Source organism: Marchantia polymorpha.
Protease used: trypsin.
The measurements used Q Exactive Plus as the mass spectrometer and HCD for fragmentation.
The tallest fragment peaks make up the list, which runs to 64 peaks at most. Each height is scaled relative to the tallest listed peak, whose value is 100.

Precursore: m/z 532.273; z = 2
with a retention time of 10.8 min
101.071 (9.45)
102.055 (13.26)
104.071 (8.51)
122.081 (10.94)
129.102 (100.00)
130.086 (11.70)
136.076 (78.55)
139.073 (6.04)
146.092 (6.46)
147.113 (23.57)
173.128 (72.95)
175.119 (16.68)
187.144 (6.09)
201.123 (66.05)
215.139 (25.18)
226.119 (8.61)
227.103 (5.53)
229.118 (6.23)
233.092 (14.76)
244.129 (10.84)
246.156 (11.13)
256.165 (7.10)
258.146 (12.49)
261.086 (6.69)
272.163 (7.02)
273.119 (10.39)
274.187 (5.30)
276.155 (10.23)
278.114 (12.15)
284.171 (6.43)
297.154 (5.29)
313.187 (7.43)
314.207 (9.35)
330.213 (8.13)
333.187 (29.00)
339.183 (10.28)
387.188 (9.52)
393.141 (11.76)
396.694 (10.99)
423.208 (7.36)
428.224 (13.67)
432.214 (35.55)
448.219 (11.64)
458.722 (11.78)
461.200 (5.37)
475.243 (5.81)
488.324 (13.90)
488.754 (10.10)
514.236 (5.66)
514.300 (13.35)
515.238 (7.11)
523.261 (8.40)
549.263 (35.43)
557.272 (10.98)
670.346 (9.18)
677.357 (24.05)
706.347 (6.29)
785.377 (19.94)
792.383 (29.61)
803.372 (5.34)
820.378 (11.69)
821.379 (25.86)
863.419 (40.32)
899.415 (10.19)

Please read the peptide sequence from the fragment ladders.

The precursor at m/z 532.273 with charge 2+ has a neutral mass of 1062.531 Da.

y series, C-terminal end first, starting from the mass of water plus a proton (19.018):
y1 175.119: +156.101 = R
y3 333.187: +158.068 = perhaps A + S, or G + T (order unknown)
y4 448.219: +115.032 = D
y5 549.263: +101.044 = T
y6 677.357: +128.094 = K
y7 792.383: +115.026 = D
y8 863.419: +71.036 = A
Remainder from the last y ion to MH+: 200.12 = perhaps L/I + S, or T + V (order unknown)

Beginning at a proton (1.007), read the b ions from the N-terminus:
b2 201.123: +200.116 = perhaps L/I + S, or T + V (order unknown)
b3 272.163: +71.040 = A
b4 387.188: +115.025 = D

Sequence with mass gaps: {200.116}ADKTD{158.068}R.

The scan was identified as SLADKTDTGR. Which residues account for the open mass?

200.116 Da is SL, whose residues add up to 200.116.
158.068 Da is TG, whose residues add up to 158.069.
Its calculated mass is 1062.531 Da, and the precursor gives 1062.531.

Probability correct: 0.99
What each peak is:
- y1, 175.12
- y3, 333.19
- y4, 448.22
- y5, 549.26
- y6, 677.36
- y6 2+, 339.18
- y7, 792.38
- y7 2+, 396.69
- y8, 863.42
- y8 2+, 432.21
- y9 2+, 488.75
- b2, 201.12
- b3, 272.16
- b4, 387.19
- b5 2+, 258.15
- y8-H2O 2+, 423.21
- a2, 173.13
- parent-H2O 2+, 523.26
- internal-DK, 244.13
Another precursor seems to contribute: YNDLEGSHK (2+, m/z 531.75): y1 147.11, b2 278.11, y2 284.17, b3 393.14, y4 428.22, y7 785.38, y8 899.42